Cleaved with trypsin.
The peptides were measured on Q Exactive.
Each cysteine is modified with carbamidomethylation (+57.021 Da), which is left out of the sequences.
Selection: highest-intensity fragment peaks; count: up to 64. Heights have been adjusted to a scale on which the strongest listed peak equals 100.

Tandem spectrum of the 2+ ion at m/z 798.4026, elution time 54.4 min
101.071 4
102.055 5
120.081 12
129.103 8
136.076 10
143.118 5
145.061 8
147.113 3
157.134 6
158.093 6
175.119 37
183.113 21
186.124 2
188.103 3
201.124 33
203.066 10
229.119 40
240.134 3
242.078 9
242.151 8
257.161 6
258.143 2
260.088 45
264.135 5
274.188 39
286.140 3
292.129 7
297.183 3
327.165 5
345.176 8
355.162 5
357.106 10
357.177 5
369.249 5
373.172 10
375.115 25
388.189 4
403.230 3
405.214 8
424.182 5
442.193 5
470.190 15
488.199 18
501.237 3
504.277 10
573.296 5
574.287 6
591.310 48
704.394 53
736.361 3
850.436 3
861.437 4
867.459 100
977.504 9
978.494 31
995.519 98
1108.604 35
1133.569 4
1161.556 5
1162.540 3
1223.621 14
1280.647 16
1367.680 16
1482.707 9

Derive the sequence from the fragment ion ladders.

Given a precursor m/z of 798.4026 and a charge of 2+, the neutral mass equals 1594.791 Da.

y-ion ladder, read starting at the C-terminus, from H2O plus a proton (19.018):
y1 175.119: +156.101 = R
y2 274.188: +99.069 = V
y3 403.230: +129.042 = E
y4 504.277: +101.047 = T
y5 591.310: +87.033 = S
y6 704.394: +113.084 = L/I
y7 867.459: +163.065 = Y
y8 995.519: +128.060 = Q
y9 1108.604: +113.085 = L/I
y10 1223.621: +115.017 = D
y11 1280.647: +57.026 = G
y12 1367.680: +87.033 = S
y13 1482.707: +115.027 = D
Subtracting the last y ion from MH+: 113.09 = L/I

The b-ion series, read from the N-terminus, with a start of 1.007 (one proton):
b2 229.119: +228.112 = perhaps D + L/I, or E + V, or M + P (order unknown)
b4 373.172: +144.053 = perhaps G + S (order unknown)
b5 488.199: +115.027 = D

Matched peptide: LDSGDIQYLSTEVR. Calculated mass: 1594.784 Da. These steps cannot tell L from I.

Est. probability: 0.99
Ions assigned: Q immonium at 101.071 | E immonium at 102.055 | Y immonium at 136.076 | internal-SG at 145.061 | y1-NH3 at 158.093 | y1 at 175.119 | a2 at 201.124 | internal-DS at 203.066 | b2 at 229.119 | internal-DSG-H2O at 242.078 | internal-IQ at 242.151 | y2-NH3 at 257.161 | internal-DSG at 260.088 | internal-QY-CO at 264.135 | y2 at 274.188 | internal-GDI at 286.140 | internal-QY at 292.129 | a4 at 345.176 | b4-H2O at 355.162 | internal-DIQ at 357.177 | b4 at 373.172 | internal-DSGD at 375.115 | y3 at 403.230 | internal-IQY at 405.214 | b5-H2O at 470.190 | b5 at 488.199 | y4 at 504.277 | y5-H2O at 573.296 | y5-NH3 at 574.287 | y5 at 591.310 | y6 at 704.394 | y7-NH3 at 850.436 | y7 at 867.459 | y8-H2O at 977.504 | y8-NH3 at 978.494 | y8 at 995.519 | y9 at 1108.604 | y10 at 1223.621 | y11 at 1280.647 | y12 at 1367.680 | y13 at 1482.707